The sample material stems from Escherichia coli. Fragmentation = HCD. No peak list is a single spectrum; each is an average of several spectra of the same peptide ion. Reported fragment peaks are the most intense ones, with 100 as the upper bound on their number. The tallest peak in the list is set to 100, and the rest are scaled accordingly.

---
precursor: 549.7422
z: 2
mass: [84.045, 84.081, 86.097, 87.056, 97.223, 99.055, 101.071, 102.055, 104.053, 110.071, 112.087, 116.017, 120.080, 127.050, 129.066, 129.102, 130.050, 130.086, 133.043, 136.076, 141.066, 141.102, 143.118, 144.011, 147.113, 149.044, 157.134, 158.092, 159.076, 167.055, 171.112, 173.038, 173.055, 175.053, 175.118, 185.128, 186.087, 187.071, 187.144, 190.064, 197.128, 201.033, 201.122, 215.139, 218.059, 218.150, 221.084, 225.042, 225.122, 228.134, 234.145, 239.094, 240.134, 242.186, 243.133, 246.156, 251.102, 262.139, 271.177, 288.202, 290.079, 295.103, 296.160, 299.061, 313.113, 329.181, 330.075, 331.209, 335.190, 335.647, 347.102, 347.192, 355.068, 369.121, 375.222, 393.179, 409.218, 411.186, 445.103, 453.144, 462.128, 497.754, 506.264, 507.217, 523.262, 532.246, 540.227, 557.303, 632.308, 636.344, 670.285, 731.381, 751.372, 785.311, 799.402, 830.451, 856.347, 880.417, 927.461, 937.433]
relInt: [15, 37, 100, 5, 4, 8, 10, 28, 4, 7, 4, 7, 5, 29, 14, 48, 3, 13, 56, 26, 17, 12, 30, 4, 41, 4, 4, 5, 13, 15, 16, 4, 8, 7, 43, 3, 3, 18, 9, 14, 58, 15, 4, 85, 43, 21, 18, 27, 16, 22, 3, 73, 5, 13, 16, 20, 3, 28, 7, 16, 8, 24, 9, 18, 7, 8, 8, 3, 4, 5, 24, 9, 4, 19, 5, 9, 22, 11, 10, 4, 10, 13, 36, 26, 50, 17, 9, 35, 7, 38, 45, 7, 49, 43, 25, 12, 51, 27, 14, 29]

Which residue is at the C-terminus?
Lysine, symbol K.

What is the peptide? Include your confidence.
ELADYC(cam)EAK
Match confidence: secure, 99%

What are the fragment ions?
147.113 y1
218.150 y2
347.192 y3
507.217 y4
670.285 y5
335.647 y5 2+
785.311 y6
856.347 y7
243.133 b2
129.102 y1-H2O
130.086 y1-NH3
201.122 y2-NH3
329.181 y3-H2O
225.122 b2-H2O
296.160 b3-H2O
411.186 b4-H2O
102.055 a1
215.139 a2
453.144 int(YC(cam)E)
84.045 immonium E-H2O
84.081 immonium K-NH3
86.097 immonium L/I
133.043 immonium C(cam)
136.076 immonium Y